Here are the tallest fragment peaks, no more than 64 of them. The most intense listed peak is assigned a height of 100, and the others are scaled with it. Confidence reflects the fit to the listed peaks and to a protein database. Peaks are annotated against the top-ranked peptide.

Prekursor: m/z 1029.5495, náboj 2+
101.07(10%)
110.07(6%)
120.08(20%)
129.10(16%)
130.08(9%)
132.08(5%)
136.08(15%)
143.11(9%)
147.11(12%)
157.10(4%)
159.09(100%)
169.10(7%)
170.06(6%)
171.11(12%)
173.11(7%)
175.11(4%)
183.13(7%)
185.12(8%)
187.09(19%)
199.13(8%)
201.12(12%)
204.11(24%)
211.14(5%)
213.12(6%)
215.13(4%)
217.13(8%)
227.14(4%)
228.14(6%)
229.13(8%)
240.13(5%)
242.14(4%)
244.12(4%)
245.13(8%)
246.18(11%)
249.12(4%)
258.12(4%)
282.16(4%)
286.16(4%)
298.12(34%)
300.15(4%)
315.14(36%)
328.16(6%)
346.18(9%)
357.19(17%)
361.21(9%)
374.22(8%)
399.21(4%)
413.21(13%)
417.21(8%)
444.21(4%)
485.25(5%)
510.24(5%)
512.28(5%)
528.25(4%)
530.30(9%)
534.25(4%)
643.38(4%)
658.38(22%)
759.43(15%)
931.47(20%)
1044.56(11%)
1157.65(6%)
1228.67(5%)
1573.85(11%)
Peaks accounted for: y1 +K at 147.11; y2 +V at 246.18; y3 +D at 361.21; y6 +PSI at 658.38; y7 +T at 759.43; y9 +GD at 931.47; y10 +L at 1044.56; y11 +L at 1157.65; y12 +A at 1228.67; y15 +PFT at 1573.85; b2 +GL at 171.11; b3 +W at 357.19; b4 +Q at 485.25; internal PF at 245.13; internal WQ at 315.14; internal PSID at 413.21; internal PFTA at 417.21; internal PFTAL at 530.30; internal PFTALL at 643.38; F immonium at 120.08; W immonium at 159.09
Possible identities:
1. GLWQPFTALLGDTPSIDVK 0.99
PTMs: none | Elemental formula: C96H148N22O28 | Mass error: +0.5 ppm | Explained intensity: 51% | Cleavages seen: 12 of 18 | Neutral mass: 2057.084 Da | Residues whose order the peaks leave open: G1-L2, P5-T7, G11-D12, P14-I16

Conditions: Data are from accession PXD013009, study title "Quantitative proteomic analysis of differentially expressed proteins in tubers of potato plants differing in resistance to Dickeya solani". Derived from Solanum tuberosum. Conditions of this sample: material: tuber tissue. The digestion used trypsin. The mass spectrometer was Q Exactive.